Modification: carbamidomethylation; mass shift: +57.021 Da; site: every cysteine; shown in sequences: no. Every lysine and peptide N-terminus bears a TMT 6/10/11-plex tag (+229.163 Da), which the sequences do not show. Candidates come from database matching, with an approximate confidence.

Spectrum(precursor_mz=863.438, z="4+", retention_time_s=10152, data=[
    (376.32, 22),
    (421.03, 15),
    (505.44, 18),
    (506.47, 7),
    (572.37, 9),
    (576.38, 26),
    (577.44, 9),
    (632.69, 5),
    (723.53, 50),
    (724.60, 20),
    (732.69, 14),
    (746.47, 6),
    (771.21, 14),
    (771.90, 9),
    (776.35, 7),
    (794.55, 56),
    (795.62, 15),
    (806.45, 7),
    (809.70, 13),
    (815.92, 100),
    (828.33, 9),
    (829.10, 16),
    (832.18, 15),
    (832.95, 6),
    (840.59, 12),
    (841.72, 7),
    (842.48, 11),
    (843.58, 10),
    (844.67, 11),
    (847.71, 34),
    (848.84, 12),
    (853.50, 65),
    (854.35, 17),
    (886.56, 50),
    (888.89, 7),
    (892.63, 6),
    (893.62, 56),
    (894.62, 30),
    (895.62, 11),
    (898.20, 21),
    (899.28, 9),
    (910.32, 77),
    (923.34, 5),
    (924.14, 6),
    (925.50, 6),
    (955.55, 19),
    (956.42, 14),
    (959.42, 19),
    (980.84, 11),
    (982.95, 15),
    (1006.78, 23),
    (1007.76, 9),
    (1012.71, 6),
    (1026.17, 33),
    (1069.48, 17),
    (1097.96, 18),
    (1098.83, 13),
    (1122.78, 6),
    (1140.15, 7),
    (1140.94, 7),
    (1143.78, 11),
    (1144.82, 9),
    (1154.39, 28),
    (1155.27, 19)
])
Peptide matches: {"LRPEDM(ox)FETWEDDLN(deam)GIHIVAFAEK": "60%"}
Observed mass: 3449.723 Da
Ions assigned:
ion	m/z
b18^3+	815.92
b21^3+	910.32
b19^3+	853.50
y5	794.55
y6	893.62
y4	723.53
y14^2+	886.56
b24^3+	1026.17
y6 isotope	894.62
y3	576.38
y7	1006.78
y1	376.32
b12^2+	898.20
y4 isotope	724.60
b13^2+	955.55
b16^2+	1097.96
y2	505.44
b15^2+	1069.48
y13^2+	829.10
y5 isotope	795.62
b5^2+	421.03
b5	840.59
y8	1143.78
y8 isotope	1144.82
y3 isotope	577.44
y7 isotope	1007.76
b5 isotope	841.72
b12-H2O^2+	888.89
y2 isotope	506.47
b8^2+	632.69

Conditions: Biological source: Mus musculus. Experimental condition: strain: Diversity Outbred; material: heart; mixed in run: 10 mice of ages 6, 12 and 18 months, both sexes. Digestion was done with trypsin. Measured on Orbitrap Fusion (CID). Fragment masses are of low resolution, good to about 0.5 m/z.